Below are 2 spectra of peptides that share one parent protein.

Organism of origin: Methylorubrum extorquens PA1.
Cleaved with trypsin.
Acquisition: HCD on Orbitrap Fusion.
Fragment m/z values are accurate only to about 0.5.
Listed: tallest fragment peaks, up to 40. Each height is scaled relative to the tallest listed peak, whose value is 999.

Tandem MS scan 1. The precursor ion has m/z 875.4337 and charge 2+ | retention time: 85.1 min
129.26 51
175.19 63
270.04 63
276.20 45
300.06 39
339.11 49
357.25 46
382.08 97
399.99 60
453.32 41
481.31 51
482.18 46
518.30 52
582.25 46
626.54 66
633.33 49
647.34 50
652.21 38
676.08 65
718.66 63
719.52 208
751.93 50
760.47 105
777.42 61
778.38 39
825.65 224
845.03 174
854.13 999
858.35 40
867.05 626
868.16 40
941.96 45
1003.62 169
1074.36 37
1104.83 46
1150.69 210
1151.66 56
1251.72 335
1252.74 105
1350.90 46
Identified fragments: y(1) 175.19, y(2) 276.20, y(4) 518.30, y(5) 647.34, y(6) 760.47, y(8) 1003.62, y(9) 1150.69, y(10) 1251.72, y(10)(2+) 626.54, y(11) 1350.90, y(11)(2+) 676.08, y(12)(2+) 719.52, y(14)(2+) 825.65, b(4)-H2O 382.08, b(5)-H2O 481.31, b(6)-H2O 582.25, y(9)+i 1151.66, y(10)+i 1252.74
Hits:
- [+43.0058]-GPDSVTFKDLEELTR: probable, 85%

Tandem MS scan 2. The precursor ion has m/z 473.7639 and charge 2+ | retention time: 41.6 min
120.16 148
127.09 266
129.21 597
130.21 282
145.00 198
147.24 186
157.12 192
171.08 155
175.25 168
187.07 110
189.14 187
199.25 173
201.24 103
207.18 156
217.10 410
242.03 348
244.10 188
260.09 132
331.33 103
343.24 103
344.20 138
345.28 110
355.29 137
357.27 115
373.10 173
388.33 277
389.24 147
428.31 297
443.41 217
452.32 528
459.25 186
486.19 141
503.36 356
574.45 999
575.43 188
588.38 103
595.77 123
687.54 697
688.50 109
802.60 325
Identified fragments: y(1) 147.24, y(3) 388.33, y(4) 503.36, y(5) 574.45, y(6) 687.54, y(7) 802.60, b(1) 145.00, b(3) 373.10, y(1)-H2O 129.21, b(3)-H2O 355.29, b(2)-H2O or y(2)-H2O 242.03, b(2) or y(2) 260.09, y(5)+i 575.43, y(6)+i 688.50
Hits:
- [+43.0058]-TDLADKLK: probable, 85%

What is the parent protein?
S-adenosylmethionine synthase (metK, A9W731).

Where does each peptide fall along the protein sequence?
GPDSVTFKDLEELTR (61-75), TDLADKLK (381-388).

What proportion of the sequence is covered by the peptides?
Sequence coverage: 23/391 residues, 6%.